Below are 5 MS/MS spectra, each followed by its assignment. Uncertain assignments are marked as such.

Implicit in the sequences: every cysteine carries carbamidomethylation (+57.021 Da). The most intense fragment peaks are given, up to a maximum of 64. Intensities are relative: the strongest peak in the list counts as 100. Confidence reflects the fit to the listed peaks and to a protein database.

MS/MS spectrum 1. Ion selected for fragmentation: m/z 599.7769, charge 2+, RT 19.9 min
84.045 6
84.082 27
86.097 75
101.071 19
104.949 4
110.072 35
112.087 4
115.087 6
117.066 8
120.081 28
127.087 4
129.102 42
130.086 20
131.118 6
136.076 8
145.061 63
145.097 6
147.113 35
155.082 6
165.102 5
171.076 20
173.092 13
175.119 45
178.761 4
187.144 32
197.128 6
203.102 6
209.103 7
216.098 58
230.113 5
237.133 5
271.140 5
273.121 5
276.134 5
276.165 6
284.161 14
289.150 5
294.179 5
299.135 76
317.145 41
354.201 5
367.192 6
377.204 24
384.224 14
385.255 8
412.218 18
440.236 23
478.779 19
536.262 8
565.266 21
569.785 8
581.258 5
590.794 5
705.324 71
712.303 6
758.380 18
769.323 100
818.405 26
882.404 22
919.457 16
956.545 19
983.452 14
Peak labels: 147.113 y1, 377.204 y3, 565.266 y5, 712.303 y6, 769.323 y7, 882.404 y8, 983.452 y9, 145.061 b2, 216.098 b3, 317.145 b4, 129.102 y1-H2O, 130.086 y1-NH3, 705.324 y7-CH4SO, 818.405 y8-CH4SO, 919.457 y9-CH4SO, 299.135 b4-H2O, 412.218 b5-H2O, 117.066 a2, 289.150 a4, 145.097 int(AT-CO), 155.082 int(AT-H2O), 173.092 int(AT), 230.113 int(GAT), 84.045 E-H2O immonium, 84.082 K-NH3 immonium, 86.097 L/I immonium
ID: SGATIGM(ox)GMTEK, probability 70%; or SGATIGMGM(ox)TEK, probability 30%
The peaks do not settle the modification site.
Protein: Acyl-CoA dehydrogenase (MXAN_7311, Q1CVZ9)
Species: Myxococcus xanthus

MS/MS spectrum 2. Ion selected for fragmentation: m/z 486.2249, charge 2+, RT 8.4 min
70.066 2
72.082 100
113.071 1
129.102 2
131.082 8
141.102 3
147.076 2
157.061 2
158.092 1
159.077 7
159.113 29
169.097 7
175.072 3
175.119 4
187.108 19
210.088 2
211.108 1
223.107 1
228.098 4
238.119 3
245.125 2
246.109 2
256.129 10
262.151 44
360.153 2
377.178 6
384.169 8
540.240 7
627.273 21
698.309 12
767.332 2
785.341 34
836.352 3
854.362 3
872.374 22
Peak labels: 175.119 y1, 262.151 y2, 377.178 y3, 540.240 y4, 627.273 y5, 698.309 y6, 785.341 y7, 872.374 y8, 187.108 b2, 158.092 y1-NH3, 245.125 y2-NH3, 360.153 y3-NH3, 767.332 y7-H2O, 384.169 y7-H2O^2, 854.362 y8-H2O, 169.097 b2-H2O, 256.129 b3-H2O, 159.113 a2, 131.082 int(SA-CO), 147.076 int(SS-CO), 157.061 int(SS-H2O), 159.077 int(SA), 175.072 int(SS), 228.098 int(SSA-H2O), 246.109 int(SSA), 72.082 V immonium
ID: VSSASYDSR, probability 99%
Mass error: -0.4 ppm
Bond coverage: 8 of 8
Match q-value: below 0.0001
Protein: Acyl-CoA dehydrogenase (MXAN_7311, Q1CVZ9)
Species: Myxococcus xanthus
Residues whose order the peaks leave open: none

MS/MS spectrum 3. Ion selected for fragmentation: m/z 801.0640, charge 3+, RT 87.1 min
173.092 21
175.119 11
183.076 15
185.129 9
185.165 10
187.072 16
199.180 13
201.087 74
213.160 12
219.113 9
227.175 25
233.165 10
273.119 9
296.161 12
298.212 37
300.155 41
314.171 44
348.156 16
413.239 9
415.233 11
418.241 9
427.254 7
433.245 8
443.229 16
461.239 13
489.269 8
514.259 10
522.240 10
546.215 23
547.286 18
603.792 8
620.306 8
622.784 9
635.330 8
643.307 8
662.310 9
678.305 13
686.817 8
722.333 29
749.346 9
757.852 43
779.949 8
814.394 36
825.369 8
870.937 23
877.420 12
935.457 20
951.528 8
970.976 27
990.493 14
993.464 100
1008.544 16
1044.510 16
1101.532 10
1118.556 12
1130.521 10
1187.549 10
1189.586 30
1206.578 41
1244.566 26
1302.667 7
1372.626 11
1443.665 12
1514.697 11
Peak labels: 175.119 y1, 418.241 y4, 547.286 y5, 662.310 y6, 825.369 y7, 993.464 y9, 1130.521 y10, 1187.549 y11, 1244.566 y12, 622.784 y12^2, 1372.626 y13, 686.817 y13^2, 1443.665 y14, 722.333 y14^2, 1514.697 y15, 757.852 y15^2, 814.394 y16^2, 870.937 y17^2, 935.457 y18^2, 970.976 y19^2, 1044.510 y20^2, 201.087 b2, 314.171 b3, 461.239 b4, 678.305 y13-NH3^2, 749.346 y15-NH3^2, 183.076 b2-H2O, 296.161 b3-H2O, 443.229 b4-H2O, 643.307 b6-H2O, 173.092 a2, 433.245 a4, 185.129 int(AL), 199.180 int(LL-CO), 219.113 int(FA), 227.175 int(LL), 298.212 int(LLA), 348.156 int(FAE), 427.254 int(AELL)
ID: EALFAELLAAQGGHPAYDEATAR, probability 99%
Mass error: -0.3 ppm
Bond coverage: 18 of 22
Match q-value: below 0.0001
Protein: Acyl-CoA dehydrogenase (MXAN_7311, Q1CVZ9)
Species: Myxococcus xanthus
Residues whose order the peaks leave open: E1-A2, P15-A16, A20-A22

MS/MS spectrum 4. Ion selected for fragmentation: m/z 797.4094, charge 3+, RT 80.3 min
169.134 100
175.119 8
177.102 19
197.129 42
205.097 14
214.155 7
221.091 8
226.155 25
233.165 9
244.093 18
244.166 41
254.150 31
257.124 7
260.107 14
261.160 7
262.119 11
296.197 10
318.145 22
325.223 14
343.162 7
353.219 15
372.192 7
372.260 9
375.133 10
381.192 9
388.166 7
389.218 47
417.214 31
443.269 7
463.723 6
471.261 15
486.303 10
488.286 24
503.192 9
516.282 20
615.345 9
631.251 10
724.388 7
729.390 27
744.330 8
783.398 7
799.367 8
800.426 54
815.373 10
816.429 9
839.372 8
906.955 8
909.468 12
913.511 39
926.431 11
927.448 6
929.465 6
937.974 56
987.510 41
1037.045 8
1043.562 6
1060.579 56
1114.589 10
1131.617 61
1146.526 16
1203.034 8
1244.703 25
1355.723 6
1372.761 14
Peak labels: 244.166 y2, 372.260 y3, 486.303 y4, 615.345 y5, 729.390 y6, 800.426 y7, 913.511 y8, 1060.579 y9, 1131.617 y10, 1244.703 y11, 1372.761 y12, 816.429 y14^2, 909.468 y16^2, 937.974 y17^2, 987.510 y18^2, 1037.045 y19^2, 221.091 b2, 318.145 b3, 417.214 b4, 516.282 b5, 1146.526 b11, 226.155 y2-H2O, 783.398 y7-NH3, 1043.562 y9-NH3, 1114.589 y10-NH3, 1355.723 y12-NH3, 929.465 y17-NH3^2, 389.218 a4, 488.286 a5, 169.134 int(PV-CO), 197.129 int(PV), 233.165 int(FL-CO), 244.093 int(NE), 254.150 int(GPV), 257.124 int(QQ), 260.107 int(MQ), 261.160 int(FL), 296.197 int(PVV), 343.162 int(VGGE), 353.219 int(GPVV), 375.133 int(GGEM), 388.166 int(MQQ)
ID: YGPVVGGEMQQLAFLANENKPK, probability 99%
Mass error: -1.5 ppm
Bond coverage: 17 of 21
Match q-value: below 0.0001
Protein: Acyl-CoA dehydrogenase (MXAN_7311, Q1CVZ9)
Species: Myxococcus xanthus
Residues whose order the peaks leave open: Y1-G2, G7-E8, M9-Q10, P21-K22

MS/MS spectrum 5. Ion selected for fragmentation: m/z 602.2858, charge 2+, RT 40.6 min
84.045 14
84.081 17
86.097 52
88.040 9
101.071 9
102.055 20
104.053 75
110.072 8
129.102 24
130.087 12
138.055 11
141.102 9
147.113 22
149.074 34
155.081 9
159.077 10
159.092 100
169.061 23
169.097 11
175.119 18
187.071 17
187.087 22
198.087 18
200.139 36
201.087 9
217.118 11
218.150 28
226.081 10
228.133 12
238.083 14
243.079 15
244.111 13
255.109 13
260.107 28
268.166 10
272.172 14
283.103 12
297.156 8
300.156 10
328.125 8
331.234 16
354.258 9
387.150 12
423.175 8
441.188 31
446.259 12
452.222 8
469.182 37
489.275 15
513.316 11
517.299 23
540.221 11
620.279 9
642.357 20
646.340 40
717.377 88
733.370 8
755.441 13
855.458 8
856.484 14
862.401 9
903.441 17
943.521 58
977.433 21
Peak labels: 147.113 y1, 218.150 y2, 331.234 y3, 446.259 y4, 517.299 y5, 646.340 y6, 717.377 y7, 187.071 b2, 129.102 y1-H2O, 130.087 y1-NH3, 200.139 y2-H2O, 169.061 b2-H2O, 226.081 b3-H2O, 283.103 b4-H2O, 469.182 b5-H2O, 540.221 b6-H2O, 102.055 a1, 159.077 a2, 201.087 int(AE), 300.156 int(ADL), 387.150 int(AEAD), 84.045 E-H2O immonium, 84.081 K-NH3 immonium, 86.097 L/I immonium, 88.040 D immonium, 159.092 W immonium
ID: EGGGWAEADLAK, probability 99%
Mass error: +0.2 ppm
Bond coverage: 8 of 11
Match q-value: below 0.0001
Protein: Acyl-CoA dehydrogenase (MXAN_7311, Q1CVZ9)
Species: Myxococcus xanthus
Residues whose order the peaks leave open: E1-G2, G3-W5
Likely interfering peptide: MQSTLEQLPR, 2+, precursor 601.81. Ions: 175.119 y1, 260.107 b2, 272.172 y2, 513.316 y4, 642.357 y5, 755.441 y6, 856.484 y7, 943.521 y8

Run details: The biological source of the sample is Myxococcus xanthus DK 1622. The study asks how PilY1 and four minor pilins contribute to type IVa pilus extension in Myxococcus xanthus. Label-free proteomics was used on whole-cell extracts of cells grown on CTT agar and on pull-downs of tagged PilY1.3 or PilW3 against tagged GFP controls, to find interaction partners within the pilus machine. The peptides come from proteins digested with trypsin. Which instrument? Q Exactive.